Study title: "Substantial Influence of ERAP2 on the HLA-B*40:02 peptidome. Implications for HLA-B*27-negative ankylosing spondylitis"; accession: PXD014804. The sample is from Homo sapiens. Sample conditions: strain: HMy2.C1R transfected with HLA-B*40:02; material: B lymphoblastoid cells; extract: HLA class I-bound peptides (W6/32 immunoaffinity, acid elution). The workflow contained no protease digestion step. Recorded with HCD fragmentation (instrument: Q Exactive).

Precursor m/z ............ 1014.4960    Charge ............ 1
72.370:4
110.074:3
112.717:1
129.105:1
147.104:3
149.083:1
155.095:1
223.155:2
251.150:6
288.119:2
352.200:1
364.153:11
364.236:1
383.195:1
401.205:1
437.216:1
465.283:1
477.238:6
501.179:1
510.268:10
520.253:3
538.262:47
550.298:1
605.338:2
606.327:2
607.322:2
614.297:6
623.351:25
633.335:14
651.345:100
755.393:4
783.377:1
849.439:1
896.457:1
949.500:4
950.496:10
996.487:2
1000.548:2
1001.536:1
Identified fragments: 364.153: y3 +PTM[Oxidation], 477.238: y4 +I, 614.297: y5 +H, 288.119: b3 +GET, 401.205: b4 +I, 538.262: b5 +H, 651.345: b6 +I, 849.439: b8 +PT, 550.298: y5-CH4SO, 383.195: b4-H2O, 520.253: b5-H2O, 633.335: b6-H2O, 510.268: a5, 623.351: a6, 950.496: p-CH4SO, 996.487: p-H2O, 223.155: IH-CO internal, 251.150: IH internal, 352.200: TIH internal, 364.236: IHI internal, 465.283: TIHI internal, 110.074: imm H
Possible sequences:
1) GETIHIPTM[Oxidation] [high]
PTMs: oxidation on M9 | Calculated monoisotopic mass: 1013.4852 Da | Precursor error: +3.5 ppm | Protein: Branched-chain-amino-acid aminotransferase, cytosolic (BCAT1, P54687) | Residues: 347-355 | Species: Homo sapiens | Order taken from the database: G1-T3, P7-T8